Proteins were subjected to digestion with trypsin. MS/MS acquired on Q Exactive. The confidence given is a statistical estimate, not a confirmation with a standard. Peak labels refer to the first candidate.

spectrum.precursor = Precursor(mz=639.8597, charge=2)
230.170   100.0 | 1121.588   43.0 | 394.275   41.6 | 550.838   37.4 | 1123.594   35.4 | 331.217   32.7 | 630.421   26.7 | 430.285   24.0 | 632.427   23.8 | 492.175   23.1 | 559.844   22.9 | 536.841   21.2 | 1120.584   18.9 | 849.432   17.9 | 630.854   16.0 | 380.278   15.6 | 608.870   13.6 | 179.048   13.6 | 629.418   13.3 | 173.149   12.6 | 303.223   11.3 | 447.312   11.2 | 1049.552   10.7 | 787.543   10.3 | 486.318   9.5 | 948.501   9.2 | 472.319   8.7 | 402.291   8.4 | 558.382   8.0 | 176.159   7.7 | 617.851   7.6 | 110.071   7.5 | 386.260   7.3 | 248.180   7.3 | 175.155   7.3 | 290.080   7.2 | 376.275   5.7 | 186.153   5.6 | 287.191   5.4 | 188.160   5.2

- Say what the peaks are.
  179.048 → y(1) +C[Carbamidomethyl]
492.175 → y(4) +PSE
849.432 → y(5) +K[TMT6plex]
948.501 → y(6) +V
331.217 → b(1) +[TMT6plex]-T
430.285 → b(2) +V
787.543 → b(3) +K[TMT6plex]
486.318 → b(5)++ +PS
550.838 → b(6)++ +E
290.080 → y(2)-H2O
303.223 → a(1)
402.291 → a(2)
630.854 → precursor-H2O++
230.170 → cleaved tag

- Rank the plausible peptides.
  [TMT6plex]-TVK[TMT6plex]PSEC[Carbamidomethyl] (near certain, 98%)

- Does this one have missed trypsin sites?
  The peptide contains none.

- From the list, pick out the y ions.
  y1, y4, y5 and y6.

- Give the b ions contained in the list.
  b1, b2, b3, b5 and b6.